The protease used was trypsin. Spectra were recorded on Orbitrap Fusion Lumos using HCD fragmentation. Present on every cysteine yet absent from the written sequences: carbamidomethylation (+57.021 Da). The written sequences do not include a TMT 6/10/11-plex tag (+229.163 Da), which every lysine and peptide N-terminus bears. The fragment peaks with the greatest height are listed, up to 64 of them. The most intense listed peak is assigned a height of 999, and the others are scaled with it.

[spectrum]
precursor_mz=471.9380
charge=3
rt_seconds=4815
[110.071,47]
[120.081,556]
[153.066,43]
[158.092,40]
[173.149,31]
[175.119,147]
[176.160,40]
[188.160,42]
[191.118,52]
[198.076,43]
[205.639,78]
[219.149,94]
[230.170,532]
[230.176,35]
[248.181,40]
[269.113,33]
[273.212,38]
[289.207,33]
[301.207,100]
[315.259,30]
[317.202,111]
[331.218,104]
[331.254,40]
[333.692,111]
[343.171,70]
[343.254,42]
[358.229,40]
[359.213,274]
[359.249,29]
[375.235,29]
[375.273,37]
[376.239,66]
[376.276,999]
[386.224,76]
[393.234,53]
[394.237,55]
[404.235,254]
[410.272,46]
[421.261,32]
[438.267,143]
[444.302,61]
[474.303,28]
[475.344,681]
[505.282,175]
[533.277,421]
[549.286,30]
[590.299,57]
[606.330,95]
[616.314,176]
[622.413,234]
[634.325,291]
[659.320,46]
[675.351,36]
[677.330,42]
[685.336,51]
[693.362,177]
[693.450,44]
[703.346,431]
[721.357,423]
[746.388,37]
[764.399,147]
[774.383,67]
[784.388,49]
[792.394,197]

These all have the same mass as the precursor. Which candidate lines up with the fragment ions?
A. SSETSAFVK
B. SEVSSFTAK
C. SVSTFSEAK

A. The b and y ion matches total 10 for A, 2 for B and 2 for C.

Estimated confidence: 0.99
Ion assignments: 376.276 is y1; 475.344 is y2; 120.081 is imm(F); 230.170 is whole tag; 703.346 is b5-H2O; 721.357 is b5; 533.277 is b3; 634.325 is b4; 404.235 is b2; 622.413 is y3; 792.394 is b6; 693.362 is a5; 616.314 is b4-H2O; 505.282 is a3; 764.399 is a6; 317.202 is b1; 606.330 is a4; 386.224 is b2-H2O; 774.383 is b6-H2O; 376.239 is a2; 693.450 is y4; 289.207 is a1; 359.249 is y1-NH3